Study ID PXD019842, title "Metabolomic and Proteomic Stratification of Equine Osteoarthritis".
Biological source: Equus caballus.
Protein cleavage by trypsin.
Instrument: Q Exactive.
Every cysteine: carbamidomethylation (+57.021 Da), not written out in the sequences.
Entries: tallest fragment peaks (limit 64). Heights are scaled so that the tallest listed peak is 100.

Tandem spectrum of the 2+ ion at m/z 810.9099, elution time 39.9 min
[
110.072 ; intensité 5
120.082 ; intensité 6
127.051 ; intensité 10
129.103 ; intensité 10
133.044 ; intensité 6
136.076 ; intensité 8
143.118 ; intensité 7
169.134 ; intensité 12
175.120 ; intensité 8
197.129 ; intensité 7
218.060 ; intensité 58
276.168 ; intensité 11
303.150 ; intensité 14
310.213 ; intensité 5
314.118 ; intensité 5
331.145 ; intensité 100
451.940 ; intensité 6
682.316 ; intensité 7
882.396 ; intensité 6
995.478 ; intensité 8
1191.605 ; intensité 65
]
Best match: CGLVPVLAENYETR
Est. probability: 99%
Mods: only the fixed ones
Formula: C70H113N19O23S
Calculated mass: 1619.7977 Da
Matched intensity: 87%
Cleavages seen: 8 of 13
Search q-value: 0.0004
Protein: Serotransferrin (TF, P27425)
Position in protein: 423-436
Residues whose order the peaks leave open: C1-G2, P5-V6, A8-E9, N10-E12
Assigned peaks: 175.120 y1 | 276.168 y2 | 682.316 y5 | 882.396 y7 | 995.478 y8 | 1191.605 y10 | 218.060 b2 | 331.145 b3 | 133.044 a1 | 303.150 a3 | 169.134 internal VP-28 | 197.129 internal VP | 310.213 internal LVP | 136.076 imm. Y